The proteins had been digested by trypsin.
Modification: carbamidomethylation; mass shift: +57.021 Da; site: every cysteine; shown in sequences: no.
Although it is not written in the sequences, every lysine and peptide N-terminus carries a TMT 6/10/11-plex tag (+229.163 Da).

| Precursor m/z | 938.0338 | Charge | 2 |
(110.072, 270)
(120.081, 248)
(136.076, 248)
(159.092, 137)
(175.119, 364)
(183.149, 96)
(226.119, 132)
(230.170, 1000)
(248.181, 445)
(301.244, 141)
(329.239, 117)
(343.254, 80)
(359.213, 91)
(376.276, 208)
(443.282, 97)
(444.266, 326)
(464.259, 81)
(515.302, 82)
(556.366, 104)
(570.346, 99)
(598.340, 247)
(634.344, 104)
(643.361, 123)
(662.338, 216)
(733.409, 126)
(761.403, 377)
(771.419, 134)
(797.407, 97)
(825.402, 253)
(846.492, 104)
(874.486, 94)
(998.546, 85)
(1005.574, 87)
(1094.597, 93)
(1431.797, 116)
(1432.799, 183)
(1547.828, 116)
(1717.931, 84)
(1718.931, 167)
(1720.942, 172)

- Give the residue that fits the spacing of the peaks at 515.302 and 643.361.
  Taking the difference yields 128.059, in agreement with glutamine (Q), residue mass 128.059.

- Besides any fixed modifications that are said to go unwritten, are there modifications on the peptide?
  No reportable modification.

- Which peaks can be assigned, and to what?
  - 175.119: y1 +R
- 1005.574: y9
- 1431.797: y13
- 329.239: b1 +V
- 444.266: b2 +D
- 515.302: b3 +A
- 643.361: b4 +Q
- 771.419: b5 +Q
- 998.546: b8 +VGA
- 1094.597: b9-NH3
- 301.244: a1
- 136.076: imm Y
- 230.170: cleaved tag
- 1432.799: y13 M+1

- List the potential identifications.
  #1 VDAQQVGALIALYER (very high)

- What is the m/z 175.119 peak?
  For m/z 175.119, the assignment is y1: the last residue (R), charge 1+.

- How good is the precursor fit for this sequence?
  The theoretical m/z is 938.0305, which gives an error of +3.5 ppm.

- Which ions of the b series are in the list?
  b1, b2, b3, b4, b5 and b8.